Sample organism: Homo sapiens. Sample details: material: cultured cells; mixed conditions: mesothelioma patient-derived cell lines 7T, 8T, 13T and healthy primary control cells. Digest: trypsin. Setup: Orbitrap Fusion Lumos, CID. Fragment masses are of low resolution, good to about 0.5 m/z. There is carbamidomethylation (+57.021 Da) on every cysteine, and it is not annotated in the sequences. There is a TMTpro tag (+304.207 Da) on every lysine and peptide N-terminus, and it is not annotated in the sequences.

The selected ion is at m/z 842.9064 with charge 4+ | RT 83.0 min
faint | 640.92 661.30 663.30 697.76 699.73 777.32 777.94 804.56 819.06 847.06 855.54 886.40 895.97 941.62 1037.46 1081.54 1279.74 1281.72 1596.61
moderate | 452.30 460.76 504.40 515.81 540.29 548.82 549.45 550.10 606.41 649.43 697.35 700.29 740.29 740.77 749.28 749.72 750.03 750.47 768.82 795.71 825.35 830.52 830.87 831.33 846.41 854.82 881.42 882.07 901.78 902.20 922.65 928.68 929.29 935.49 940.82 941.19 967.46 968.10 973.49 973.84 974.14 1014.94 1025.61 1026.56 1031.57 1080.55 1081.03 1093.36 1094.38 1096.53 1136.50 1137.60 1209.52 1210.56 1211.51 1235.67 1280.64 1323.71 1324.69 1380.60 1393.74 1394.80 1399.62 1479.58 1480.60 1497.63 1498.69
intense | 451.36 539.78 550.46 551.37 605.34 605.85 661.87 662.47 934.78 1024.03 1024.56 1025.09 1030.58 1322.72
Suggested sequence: DSGSDTASAIIPSTTPS[Phospho]VDSDDESVVK (prob. 40%) / DSGSDTASAIIPSTTPSVDSDDES[Phospho]VVK (prob. 20%) / DSGSDTASAIIPSTTPSVDS[Phospho]DDESVVK (prob. 15%) / DSGSDTASAIIPSTT[Phospho]PSVDSDDESVVK (prob. 10%)
Localization is not certain.
Protein: Rab11 family-interacting protein 1 (RAB11FIP1, Q6WKZ4); Location: 183-209; Protein's organism: Homo sapiens; Neutral mass: 3367.596 Da
Fragment ions for the leading candidate: 451.36 -> y1, 550.46 -> y2, 649.43 -> y3, 830.87 -> y12^2, 881.42 -> y13^2, 1024.03 -> y16^2, 1080.55 -> y17^2, 1096.53 -> b9, 1209.52 -> b10, 605.34 -> b10^2, 1322.72 -> b11, 661.87 -> b11^2, 804.56 -> b14^2, 1279.74 -> y9-H2O, 1280.64 -> y9-NH3, 795.71 -> b14-H2O^2, 452.30 -> y1 13C, 551.37 -> y2 13C, 1281.72 -> y9-NH3 13C, 1323.71 -> b11 13C